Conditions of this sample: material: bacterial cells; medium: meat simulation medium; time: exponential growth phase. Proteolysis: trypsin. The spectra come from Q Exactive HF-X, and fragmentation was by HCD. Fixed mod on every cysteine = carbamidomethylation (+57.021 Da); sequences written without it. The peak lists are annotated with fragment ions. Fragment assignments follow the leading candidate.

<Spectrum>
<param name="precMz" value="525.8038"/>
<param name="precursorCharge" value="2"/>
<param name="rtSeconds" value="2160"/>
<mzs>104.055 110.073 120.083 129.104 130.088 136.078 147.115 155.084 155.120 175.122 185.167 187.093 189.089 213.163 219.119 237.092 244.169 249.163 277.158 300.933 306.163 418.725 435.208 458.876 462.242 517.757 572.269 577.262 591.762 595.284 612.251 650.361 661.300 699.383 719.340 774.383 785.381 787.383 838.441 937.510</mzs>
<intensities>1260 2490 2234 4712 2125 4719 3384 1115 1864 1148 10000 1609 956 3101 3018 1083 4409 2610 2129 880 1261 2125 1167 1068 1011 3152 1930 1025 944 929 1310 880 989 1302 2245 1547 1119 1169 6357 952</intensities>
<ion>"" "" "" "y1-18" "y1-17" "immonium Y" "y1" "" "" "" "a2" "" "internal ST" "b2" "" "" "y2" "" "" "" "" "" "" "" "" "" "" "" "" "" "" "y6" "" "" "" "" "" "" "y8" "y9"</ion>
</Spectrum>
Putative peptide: IVSTGSYVPK - 99%
Modifications: none
Molecular formula: C48H79N11O15
Explained intensity: 48%
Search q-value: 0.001
From protein: Beta-ketoacyl-[acyl-carrier-protein] synthase III (fabH, A0AAW9JUG5)
Organism: Carnobacterium maltaromaticum